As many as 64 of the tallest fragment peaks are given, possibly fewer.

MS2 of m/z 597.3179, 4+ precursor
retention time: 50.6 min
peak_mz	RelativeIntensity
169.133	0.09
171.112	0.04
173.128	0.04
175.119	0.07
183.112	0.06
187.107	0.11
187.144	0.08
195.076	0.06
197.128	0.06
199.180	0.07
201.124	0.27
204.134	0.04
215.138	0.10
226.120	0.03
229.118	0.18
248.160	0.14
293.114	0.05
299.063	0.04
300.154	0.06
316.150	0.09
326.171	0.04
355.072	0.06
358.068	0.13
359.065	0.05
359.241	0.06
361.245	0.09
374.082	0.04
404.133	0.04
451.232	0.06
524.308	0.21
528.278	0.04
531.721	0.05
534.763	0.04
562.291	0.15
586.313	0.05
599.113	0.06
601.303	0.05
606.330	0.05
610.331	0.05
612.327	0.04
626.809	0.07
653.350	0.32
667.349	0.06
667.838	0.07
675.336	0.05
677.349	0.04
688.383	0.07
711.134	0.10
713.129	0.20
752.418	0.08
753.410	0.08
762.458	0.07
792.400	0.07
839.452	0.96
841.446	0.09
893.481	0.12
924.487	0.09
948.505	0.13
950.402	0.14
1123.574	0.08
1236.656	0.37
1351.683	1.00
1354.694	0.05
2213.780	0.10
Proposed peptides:
#1 VEAQSHKLTLEDPVSVEYLTK 0.90
#2 VEAQSHKLTELDPVSVEYLTK 0.05
Two adjacent residues could be the other way round.
Molecular formula: C106H172N26O36 | Matched intensity: 62% | Bonds covered: 11 of 20 | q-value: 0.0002 | Protein: Proteasome subunit alpha type (PRE6, A0A1D8PSS4) | Protein positions: 91-111 | Organism: Candida albicans | Order not fixed by the main ion series: V1-E2, Q4-L8, T9-E11, P13-V14, T20-K21
Fragment ions for the leading candidate:
1351.683 → b12
839.452 → y7
1236.656 → b11
653.350 → y5
201.124 → a2
524.308 → y4
229.118 → b2
248.160 → y2
893.481 → b8
187.107 → internal VS
215.138 → internal LT
361.245 → y3
169.133 → internal PV-CO
316.150 → internal SVE
752.418 → y6
187.144 → internal LT-CO
667.838 → b12-NH3++
197.128 → internal PV
300.154 → b3
451.232 → b12+++
293.114 → internal EY
675.336 → internal PVSVEY

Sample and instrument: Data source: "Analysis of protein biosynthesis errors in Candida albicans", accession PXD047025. The sample is from Candida albicans. The study develops mass spectrometry and bioinformatics pipelines to detect low-level amino acid misincorporation across the Candida albicans proteome. It compares a wild-type strain with an engineered strain that misincorporates leucine at high levels at CUG codons. Each lysate was split into 8 gel fractions, and the fractions were reinjected using exclusion lists. Sample conditions: strain: T0; genotype: wild type; material: cells; medium: YPD; time: exponential phase (OD 1.0-1.5). enzyme=trypsin. The spectra were recorded on Q Exactive.